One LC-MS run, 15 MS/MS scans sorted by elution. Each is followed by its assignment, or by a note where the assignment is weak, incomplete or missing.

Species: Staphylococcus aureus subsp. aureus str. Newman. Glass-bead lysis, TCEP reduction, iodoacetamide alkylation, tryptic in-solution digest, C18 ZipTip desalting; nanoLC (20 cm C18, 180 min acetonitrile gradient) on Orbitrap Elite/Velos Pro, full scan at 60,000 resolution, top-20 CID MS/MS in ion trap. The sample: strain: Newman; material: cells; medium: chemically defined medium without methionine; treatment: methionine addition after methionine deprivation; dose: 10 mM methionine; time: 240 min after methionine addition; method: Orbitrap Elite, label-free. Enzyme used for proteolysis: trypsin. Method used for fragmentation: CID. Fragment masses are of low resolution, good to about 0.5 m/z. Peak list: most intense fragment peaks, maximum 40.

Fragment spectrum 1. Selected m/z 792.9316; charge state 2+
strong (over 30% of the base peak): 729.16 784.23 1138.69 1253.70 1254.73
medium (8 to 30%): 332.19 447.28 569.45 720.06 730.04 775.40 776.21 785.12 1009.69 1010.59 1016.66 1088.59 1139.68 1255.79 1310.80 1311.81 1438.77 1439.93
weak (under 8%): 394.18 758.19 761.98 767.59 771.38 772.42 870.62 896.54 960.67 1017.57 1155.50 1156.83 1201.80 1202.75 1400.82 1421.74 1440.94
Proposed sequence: ALVERPETLEDGKK [confident]
Ions assigned:
precursor-H2O^2	784.23
b11	1253.70
b11 M+1	1254.73
b10	1138.69
b10 M+1	1139.68
b5	569.45
b12	1310.80
b12 M+1	1311.81
b13^2	720.06
b13	1438.77
b9	1009.69
y9	1016.66
y3	332.19
b9 M+1	1010.59
y4	447.28
b8	896.54
y12	1400.82
a7	767.59
y9 M+1	1017.57
b13-NH3	1421.74

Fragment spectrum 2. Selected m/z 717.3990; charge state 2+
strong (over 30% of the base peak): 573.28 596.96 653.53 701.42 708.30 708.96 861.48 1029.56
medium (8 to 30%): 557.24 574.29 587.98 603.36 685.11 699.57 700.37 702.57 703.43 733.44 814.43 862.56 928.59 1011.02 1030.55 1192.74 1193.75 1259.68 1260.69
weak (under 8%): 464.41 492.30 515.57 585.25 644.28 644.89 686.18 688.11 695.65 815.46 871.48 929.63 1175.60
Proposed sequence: KIYTNLKPWDR [confident]
Ions assigned:
y4	573.28
y9^2	596.96
precursor-H2O^2	708.30
y10^2	653.53
b7	861.48
y5	701.42
y8	1029.56
y9	1192.74
y4 M+1	574.29
b10	1259.68
y7	928.59
y6	814.43
y5 M+1	702.57
b10 M+1	1260.69
y9 M+1	1193.75
y9-H2O^2	587.98
b6	733.44
y8 M+1	1030.55
b7 M+1	862.56
b5-NH3	603.36
y8^2	515.57
y9-NH3	1175.60
y6 M+1	815.46
y10-H2O^2	644.28
y7 M+1	929.63

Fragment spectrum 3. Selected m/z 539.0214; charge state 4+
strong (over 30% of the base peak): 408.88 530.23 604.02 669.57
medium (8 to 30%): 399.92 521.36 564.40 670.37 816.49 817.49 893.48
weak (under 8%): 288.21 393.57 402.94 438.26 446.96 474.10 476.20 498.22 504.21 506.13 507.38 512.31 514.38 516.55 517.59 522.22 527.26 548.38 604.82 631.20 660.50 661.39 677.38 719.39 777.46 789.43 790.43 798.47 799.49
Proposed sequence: ADKSNPSHIGAQMPGSVTEVK [probable]
Ions assigned:
b12^2	604.02
b13^2	669.57
y8^2	408.88
y8	816.49
y8 M+1	817.49
y8-H2O	798.47
y7	719.39
y4	476.20
b10^2	504.21

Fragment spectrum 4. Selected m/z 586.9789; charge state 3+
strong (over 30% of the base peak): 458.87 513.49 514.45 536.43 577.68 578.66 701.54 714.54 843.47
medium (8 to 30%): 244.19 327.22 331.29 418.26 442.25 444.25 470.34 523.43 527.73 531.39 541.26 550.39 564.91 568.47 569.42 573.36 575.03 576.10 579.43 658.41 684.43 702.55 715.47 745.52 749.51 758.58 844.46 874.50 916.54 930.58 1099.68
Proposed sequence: RSLLDEESKQEISPK [confident]
Ions assigned:
b7	843.47
y6	701.54
y8^2	458.87
b6	714.54
y13^2 or b13^2	758.58
y4	444.25
b8	930.58
y2 or b2	244.19
y3	331.29
b13-H2O^2 or y13-H2O^2	749.51
b4	470.34
b6 M+1	715.47
y9^2	523.43
b11^2	658.41
y5	573.36
b7 M+1	844.46
y8	916.54
y6-NH3	684.43
y6 M+1	702.55

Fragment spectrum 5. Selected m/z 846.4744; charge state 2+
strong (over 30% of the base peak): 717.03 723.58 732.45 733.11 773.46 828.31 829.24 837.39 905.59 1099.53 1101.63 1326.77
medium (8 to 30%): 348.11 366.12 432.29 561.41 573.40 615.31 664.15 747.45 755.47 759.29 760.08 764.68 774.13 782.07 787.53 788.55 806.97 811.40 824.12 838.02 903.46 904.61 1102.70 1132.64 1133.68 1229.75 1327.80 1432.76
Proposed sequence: LDHPKPVPYSVAQIK [confident]
Ions assigned:
y10	1101.63
y12	1326.77
y13-H2O^2	723.58
y13^2	732.45
precursor-H2O^2	837.39
b13^2	717.03
y8	905.59
b14^2	773.46
y12 M+1	1327.80
y10 M+1	1102.70
y12^2	664.15
y11	1229.75
b3	366.12
b7	787.53
y11^2	615.31
b13	1432.76
b5-H2O	573.40
b3-H2O	348.11

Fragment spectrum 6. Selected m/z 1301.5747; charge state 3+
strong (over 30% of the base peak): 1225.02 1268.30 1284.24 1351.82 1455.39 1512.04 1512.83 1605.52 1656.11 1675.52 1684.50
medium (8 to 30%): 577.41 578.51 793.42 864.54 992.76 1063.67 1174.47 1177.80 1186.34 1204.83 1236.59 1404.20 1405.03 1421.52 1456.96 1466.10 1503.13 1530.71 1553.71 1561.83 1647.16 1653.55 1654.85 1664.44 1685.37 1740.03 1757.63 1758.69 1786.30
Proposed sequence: SGSTGFGTSVNTSSNATSKDESFTSNSSNAQATDSVSER [probable]
Ions assigned:
y29^2	1512.04
y23^2 or y36^3	1225.02
y13	1351.82
y5	577.41
y7	793.42
y10	1063.67
y27^2	1404.20
y8	864.54
b34-H2O^2	1654.85
y11	1177.80
y34^2	1757.63
y9	992.76
y22^2	1174.47

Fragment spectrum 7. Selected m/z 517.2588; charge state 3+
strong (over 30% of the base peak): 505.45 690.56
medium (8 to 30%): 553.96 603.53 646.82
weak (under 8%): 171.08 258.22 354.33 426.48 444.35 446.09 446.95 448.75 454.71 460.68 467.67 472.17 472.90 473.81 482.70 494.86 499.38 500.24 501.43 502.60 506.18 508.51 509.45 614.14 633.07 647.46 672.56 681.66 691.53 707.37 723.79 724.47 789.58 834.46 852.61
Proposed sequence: GISSVYVHPEPDHL [probable]
Ions assigned:
y12^2	690.56
y9^2	553.96
y10^2	603.53
y11^2	646.82
y12^3	460.68
b2	171.08
y8^2	472.17

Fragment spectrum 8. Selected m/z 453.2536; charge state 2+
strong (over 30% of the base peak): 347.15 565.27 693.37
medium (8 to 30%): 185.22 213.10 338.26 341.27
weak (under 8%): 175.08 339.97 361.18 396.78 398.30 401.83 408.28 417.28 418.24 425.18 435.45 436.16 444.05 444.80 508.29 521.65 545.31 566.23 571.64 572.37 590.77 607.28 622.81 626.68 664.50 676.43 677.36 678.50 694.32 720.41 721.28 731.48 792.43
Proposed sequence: LVQGFWR [confident]
Ions assigned:
y5	693.37
y4	565.27
y5^2	347.15
b2	213.10
a2	185.22
b3	341.27
y5 M+1	694.32
y2	361.18
y3	508.29
y6^2	396.78
y6	792.43
b4	398.30
y1	175.08
b5	545.31
y4 M+1	566.23

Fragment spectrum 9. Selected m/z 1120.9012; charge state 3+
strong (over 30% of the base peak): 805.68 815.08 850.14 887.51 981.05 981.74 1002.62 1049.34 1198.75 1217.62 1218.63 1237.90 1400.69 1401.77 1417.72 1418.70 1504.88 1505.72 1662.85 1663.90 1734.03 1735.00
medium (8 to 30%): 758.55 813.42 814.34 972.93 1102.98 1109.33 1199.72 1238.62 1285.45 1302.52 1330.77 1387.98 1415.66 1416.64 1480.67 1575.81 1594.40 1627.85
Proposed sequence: SETIRPELSNASDKVASASSLSQDEVKELNR [confident]
Ions assigned:
y10	1217.62
b13	1400.69
y7	887.51
b13 M+1	1401.77
y13	1504.88
b24^2	1237.90
y18^2	981.05
y16	1734.03
y12	1417.72
y15 M+1	1663.90
y10 M+1	1218.63
y15	1662.85
y12 M+1	1418.70
b11	1198.75
y16 M+1	1735.00
b15-H2O^2	805.68
y13 M+1	1505.72
b16^2	850.14
y8	1002.62
y11	1330.77
y26^2	1387.98
b11 M+1	1199.72
b7	813.42
b27^2	1415.66
b25^2	1302.52
y14	1575.81
y6	758.55
b28^2	1480.67
b15	1627.85

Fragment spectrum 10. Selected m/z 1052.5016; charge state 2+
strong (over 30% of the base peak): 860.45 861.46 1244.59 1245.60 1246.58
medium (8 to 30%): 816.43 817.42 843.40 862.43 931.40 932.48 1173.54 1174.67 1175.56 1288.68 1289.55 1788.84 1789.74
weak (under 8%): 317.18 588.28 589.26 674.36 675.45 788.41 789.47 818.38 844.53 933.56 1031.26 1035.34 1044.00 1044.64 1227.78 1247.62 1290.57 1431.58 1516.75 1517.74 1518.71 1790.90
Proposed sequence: RLGFAEADPTDDVEGVDAAR [probable]
Ions assigned:
b8	860.45
y12	1244.59
y9	931.40
y8	816.43
b12	1288.68
b8-NH3	843.40
b11	1173.54
y3	317.18
y6	588.28
b8-NH3 M+1	844.53
b6	674.36
b14	1516.75

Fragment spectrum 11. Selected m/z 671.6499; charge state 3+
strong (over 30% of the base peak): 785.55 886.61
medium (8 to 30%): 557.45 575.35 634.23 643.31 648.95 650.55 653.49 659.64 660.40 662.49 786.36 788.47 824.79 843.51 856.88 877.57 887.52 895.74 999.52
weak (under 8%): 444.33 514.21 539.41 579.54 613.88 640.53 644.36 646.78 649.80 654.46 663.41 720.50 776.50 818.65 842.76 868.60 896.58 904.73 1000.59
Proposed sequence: LKSDPSFYGDFLEDSHR [probable]
Ions assigned:
y15^2	886.61
y13^2	785.55
y5	643.31
y16^3	634.23
y15-H2O^2	877.57
y5 M+1	644.36
y4	514.21
b4	444.33

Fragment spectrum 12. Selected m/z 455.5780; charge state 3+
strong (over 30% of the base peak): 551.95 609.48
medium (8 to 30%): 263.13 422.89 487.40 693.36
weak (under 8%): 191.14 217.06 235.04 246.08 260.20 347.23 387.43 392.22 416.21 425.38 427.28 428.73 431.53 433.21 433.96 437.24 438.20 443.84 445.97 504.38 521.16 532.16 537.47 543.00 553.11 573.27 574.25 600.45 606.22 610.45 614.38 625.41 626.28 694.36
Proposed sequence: FDEEARIPFIK [confident]
Ions assigned:
y10^2	609.48
y9^2	551.95
y7^2	422.89
b2	263.13
y8^2 or y4-NH3	487.40
a2	235.04
y4	504.38
b4	521.16
y6^2	387.43

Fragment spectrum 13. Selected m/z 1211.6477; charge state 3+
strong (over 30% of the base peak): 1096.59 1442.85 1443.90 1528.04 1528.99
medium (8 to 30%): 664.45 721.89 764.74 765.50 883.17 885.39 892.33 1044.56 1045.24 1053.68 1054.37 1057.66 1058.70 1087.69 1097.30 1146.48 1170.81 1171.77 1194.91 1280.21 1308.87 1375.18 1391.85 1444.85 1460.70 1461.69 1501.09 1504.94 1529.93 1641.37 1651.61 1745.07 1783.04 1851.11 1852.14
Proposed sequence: TAEKITQGTEGLNVPNEPIIPFIIGDGIGPDIWK [possible]
Ions assigned:
y14	1528.04
y20^2	1096.59
b14	1442.85
b14 M+1	1443.90
y8	885.39
y11	1170.81
y10	1057.66
b17^2	892.33
b20^2	1053.68
y14^2	764.74
y10 M+1	1058.70
y11 M+1	1171.77
y17	1851.11
b17	1783.04
b26^2	1375.18
b14^2	721.89
b17-H2O^2	883.17

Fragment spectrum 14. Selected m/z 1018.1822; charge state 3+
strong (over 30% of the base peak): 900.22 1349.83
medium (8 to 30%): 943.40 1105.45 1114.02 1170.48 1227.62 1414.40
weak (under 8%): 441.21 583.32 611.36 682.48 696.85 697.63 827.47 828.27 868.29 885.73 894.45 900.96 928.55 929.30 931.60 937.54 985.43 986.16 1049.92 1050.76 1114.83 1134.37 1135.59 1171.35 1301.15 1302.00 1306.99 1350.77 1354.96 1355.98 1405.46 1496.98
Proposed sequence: LLEPFNLQELSDYVGLSPYHLDQSFK [probable]
Ions assigned:
y23^3	900.22
y19^2	1114.02
y20^2	1170.48
y19-NH3^2	1105.45
y16^2	928.55
b8-H2O	937.54
y10^2	611.36
y9	1134.37

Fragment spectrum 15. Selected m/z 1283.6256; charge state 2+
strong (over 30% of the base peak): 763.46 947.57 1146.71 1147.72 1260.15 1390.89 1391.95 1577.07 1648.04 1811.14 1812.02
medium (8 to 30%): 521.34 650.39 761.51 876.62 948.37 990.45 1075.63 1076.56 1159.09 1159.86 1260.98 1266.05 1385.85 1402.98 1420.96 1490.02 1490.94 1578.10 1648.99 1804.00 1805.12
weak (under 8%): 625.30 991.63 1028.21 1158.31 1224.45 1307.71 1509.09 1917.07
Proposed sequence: IGQDNDIYASVMIAQAILESDSGR [confident]
Ions assigned:
y11	1146.71
y13	1390.89
y11 M+1	1147.72
y15	1577.07
y17	1811.14
y13 M+1	1391.95
y7	763.46
y16	1648.04
y12	1260.15
y17 M+1	1812.02
y9	947.57
y10	1075.63
y15 M+1	1578.10
y16 M+1	1648.99
y8	876.62
y10 M+1	1076.56
b13	1420.96
b17	1804.00
b13-H2O	1402.98
y14	1490.02
y5	521.34
y6	650.39
y14 M+1	1490.94
y12 M+1	1260.98
b9	990.45
b17 M+1	1805.12
b12	1307.71
b6-H2O	625.30
b18	1917.07